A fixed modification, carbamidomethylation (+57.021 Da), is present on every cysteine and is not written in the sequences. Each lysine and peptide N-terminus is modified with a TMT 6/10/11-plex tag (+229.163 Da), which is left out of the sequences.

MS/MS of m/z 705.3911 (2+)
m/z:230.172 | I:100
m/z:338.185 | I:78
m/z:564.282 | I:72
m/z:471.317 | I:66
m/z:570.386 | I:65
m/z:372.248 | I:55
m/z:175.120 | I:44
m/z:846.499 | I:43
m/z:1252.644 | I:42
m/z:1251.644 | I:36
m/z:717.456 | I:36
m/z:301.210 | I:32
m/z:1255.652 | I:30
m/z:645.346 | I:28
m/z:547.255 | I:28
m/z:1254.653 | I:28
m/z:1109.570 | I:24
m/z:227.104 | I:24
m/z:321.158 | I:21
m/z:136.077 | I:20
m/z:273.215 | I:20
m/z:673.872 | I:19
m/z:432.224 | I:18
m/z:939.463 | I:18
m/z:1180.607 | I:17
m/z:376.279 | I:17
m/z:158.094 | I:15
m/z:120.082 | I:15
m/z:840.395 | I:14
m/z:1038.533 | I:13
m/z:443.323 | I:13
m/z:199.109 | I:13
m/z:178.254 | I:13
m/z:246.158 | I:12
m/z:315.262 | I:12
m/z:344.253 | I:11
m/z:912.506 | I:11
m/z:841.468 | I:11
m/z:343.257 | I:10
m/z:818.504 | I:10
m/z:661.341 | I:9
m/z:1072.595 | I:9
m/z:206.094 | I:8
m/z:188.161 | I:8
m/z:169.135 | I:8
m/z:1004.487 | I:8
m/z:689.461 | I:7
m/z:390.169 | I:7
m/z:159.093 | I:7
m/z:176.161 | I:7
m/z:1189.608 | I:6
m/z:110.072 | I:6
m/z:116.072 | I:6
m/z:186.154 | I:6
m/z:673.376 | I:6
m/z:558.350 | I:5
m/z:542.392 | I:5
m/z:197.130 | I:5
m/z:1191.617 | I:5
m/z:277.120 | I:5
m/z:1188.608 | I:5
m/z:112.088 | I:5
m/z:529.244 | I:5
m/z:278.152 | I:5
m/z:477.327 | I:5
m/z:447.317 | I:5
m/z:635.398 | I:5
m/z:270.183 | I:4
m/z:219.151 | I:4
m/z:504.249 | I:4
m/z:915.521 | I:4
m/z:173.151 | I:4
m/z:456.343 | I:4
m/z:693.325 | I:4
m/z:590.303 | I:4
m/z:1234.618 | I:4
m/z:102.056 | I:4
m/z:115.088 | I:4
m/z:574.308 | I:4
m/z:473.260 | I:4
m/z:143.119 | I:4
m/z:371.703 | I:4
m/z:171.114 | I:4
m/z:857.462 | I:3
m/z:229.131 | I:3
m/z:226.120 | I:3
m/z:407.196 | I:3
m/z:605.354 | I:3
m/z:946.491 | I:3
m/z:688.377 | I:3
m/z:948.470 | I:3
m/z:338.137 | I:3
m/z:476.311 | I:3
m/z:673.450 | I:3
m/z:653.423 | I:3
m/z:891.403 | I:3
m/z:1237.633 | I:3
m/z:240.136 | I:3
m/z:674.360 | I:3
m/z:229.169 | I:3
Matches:
  AAVVFEPEYR, confident
Modified residues: only the fixed ones | Explained intensity: 63% | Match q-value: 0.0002 | Neutral mass: 1408.768 Da
Annotation: 230.172 tag ion, 338.185 y2, 564.282 y4, 471.317 b3, 570.386 b4, 372.248 b2, 175.120 y1, 846.499 b6, 717.456 b5, 301.210 b1, 547.255 y4-NH3, 1109.570 y9, 227.104 internal EP, 321.158 y2-NH3, 136.077 imm(Y), 273.215 a1, 939.463 y7, 158.094 y1-NH3, 120.082 imm(F), 840.395 y6, 1038.533 y8, 443.323 a3, 199.109 internal EP-CO, 344.253 a2, 818.504 a6, 1072.595 b8, 689.461 a5, 390.169 internal PEY, 542.392 a4, 277.120 internal FE, 112.088 imm(R-NH3), 270.183 internal AVV, 693.325 y5, 102.056 imm(E), 143.119 internal AV-CO, 171.114 internal AV

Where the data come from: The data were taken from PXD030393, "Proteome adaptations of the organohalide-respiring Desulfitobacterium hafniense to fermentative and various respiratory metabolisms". This one is from Desulfitobacterium hafniense DCB-2. Conditions of this sample: strain: DCB-2; material: cells; extract: OFF-Gel peptide fraction; fraction: 02. Protein cleavage by trypsin. Measured on Orbitrap Fusion Lumos (HCD).